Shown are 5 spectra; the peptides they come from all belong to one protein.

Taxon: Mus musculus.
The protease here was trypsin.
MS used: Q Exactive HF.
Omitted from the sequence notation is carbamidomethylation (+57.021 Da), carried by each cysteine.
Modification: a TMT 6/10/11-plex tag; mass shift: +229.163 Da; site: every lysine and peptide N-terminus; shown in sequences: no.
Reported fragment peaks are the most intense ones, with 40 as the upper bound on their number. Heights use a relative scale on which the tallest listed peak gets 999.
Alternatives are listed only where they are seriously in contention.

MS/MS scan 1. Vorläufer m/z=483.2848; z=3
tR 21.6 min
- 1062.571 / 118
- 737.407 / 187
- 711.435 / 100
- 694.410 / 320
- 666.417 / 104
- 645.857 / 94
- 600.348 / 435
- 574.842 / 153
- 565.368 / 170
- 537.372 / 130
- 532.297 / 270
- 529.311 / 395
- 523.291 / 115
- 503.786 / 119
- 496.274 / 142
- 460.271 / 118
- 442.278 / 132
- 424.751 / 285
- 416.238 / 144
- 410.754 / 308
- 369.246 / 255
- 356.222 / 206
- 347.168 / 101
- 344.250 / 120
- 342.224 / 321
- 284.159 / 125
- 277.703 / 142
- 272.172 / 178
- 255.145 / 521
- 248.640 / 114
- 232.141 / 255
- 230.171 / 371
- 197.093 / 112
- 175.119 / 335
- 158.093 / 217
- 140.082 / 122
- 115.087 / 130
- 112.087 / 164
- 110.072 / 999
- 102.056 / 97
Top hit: RPVEHASGLPR
Conf.: 0.99
Matched peaks:
110.072: imm. H
255.145: y2-17
600.348: y6
529.311: y5
230.171: tag ion
175.119: y1
694.410: b4-17
424.751: b5^2
532.297: b8^2
158.093: y1-17
356.222: b4^2
737.407: y7
272.172: y2
565.368: b3-17
112.087: imm. R-17
416.238: b5-17^2
442.278: y4
503.786: b7^2
460.271: b6^2
1062.571: y10
523.291: b8-18^2
711.435: b4
102.056: imm. E

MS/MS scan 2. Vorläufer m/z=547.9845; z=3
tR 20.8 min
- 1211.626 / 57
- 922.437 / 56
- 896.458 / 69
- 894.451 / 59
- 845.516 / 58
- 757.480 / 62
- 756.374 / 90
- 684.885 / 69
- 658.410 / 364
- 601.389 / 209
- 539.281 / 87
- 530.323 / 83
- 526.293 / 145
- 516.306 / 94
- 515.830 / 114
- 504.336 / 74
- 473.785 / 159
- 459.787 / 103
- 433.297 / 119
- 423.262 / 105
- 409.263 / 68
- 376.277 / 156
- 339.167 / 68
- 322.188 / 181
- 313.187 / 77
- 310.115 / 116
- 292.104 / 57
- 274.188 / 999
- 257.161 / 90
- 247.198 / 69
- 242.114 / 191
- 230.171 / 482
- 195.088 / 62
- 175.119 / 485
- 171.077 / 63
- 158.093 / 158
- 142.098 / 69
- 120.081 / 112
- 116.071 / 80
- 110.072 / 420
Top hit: KEETIHGDVR
Conf.: 0.99
Matched peaks:
274.188: y2
175.119: y1
230.171: tag ion
110.072: imm. H
473.785: b4^2
158.093: y1-17
310.115: HGD internal
423.262: b3^2
257.161: y2-17
530.323: b5^2
684.885: b8^2
195.088: HG internal
845.516: b3

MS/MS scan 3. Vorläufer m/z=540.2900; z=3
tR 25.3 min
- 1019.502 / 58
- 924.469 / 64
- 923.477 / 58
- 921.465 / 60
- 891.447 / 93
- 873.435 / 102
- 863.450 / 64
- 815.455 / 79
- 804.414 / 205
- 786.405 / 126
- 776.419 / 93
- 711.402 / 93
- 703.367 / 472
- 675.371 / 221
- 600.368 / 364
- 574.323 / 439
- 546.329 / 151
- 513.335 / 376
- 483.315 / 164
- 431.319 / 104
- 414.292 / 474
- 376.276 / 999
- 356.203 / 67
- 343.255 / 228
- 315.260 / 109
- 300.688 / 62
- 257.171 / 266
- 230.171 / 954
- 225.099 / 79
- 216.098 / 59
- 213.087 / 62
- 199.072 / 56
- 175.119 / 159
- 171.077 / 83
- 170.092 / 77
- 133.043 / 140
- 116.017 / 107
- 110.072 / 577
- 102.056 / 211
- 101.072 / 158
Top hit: LACETSQSHK
Conf.: 0.90
Matched peaks:
376.276: y1
230.171: tag ion
110.072: imm. H
414.292: b2
703.367: b4
574.323: b3
513.335: y2
600.368: y3
257.171: y2^2
343.255: b1
675.371: a4
102.056: imm. E
804.414: b5
101.072: imm. Q
546.329: a3
133.043: imm. C(cam)
786.405: b5-18
315.260: a1
873.435: b6-18
776.419: a5
891.447: b6
711.402: y4-17
225.099: SH internal
815.455: y5
356.203: y4-17^2
863.450: a6
300.688: y3^2
216.098: SQ internal
1019.502: b7

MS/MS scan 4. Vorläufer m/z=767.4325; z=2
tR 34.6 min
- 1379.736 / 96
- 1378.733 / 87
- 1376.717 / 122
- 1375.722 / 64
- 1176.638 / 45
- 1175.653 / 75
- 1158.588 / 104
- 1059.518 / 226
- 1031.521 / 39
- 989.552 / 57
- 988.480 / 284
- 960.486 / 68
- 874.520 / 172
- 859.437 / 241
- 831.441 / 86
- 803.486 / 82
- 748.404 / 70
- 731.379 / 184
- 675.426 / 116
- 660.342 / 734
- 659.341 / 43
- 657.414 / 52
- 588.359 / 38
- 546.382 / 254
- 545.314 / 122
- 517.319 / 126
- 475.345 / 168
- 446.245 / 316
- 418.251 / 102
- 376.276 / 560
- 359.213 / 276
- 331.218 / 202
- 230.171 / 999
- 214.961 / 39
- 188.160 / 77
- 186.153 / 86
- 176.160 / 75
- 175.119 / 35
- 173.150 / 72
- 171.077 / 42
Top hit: ESVDAQEAVK
Conf.: 0.99
Matched peaks:
230.171: tag ion
660.342: b4
376.276: y1
446.245: b2
988.480: b7
359.213: b1
546.382: y3
859.437: b6
1059.518: b8
331.218: a1
731.379: b5
874.520: y6
475.345: y2
517.319: a3
545.314: b3
675.426: y4
1158.588: b9
418.251: a2
831.441: a6
803.486: y5
1175.653: y9
960.486: a7
989.552: y7
657.414: y4-18
1031.521: a8

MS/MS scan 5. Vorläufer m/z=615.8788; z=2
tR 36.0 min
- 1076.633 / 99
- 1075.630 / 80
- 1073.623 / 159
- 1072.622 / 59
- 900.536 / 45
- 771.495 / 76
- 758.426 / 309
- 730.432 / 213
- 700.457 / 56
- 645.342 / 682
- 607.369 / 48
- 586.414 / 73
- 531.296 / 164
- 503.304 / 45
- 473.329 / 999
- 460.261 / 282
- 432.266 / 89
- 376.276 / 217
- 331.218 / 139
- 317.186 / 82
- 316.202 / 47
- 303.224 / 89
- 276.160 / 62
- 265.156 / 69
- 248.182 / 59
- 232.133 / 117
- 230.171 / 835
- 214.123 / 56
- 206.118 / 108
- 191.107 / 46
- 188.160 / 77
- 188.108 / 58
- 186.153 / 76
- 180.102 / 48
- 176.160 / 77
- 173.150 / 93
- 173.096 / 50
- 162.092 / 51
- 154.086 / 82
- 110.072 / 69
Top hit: TEANLPK
Conf.: 0.99
Matched peaks:
473.329: y2
230.171: tag ion
645.342: b4
758.426: b5
460.261: b2
376.276: y1
730.432: a5
531.296: b3
331.218: b1
303.224: a1
432.266: a2
771.495: y5
586.414: y3
700.457: y4
607.369: precursor-17^2
503.304: a3
900.536: y6

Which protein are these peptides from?
Xin actin-binding repeat-containing protein 2 (Xirp2, Q4U4S6).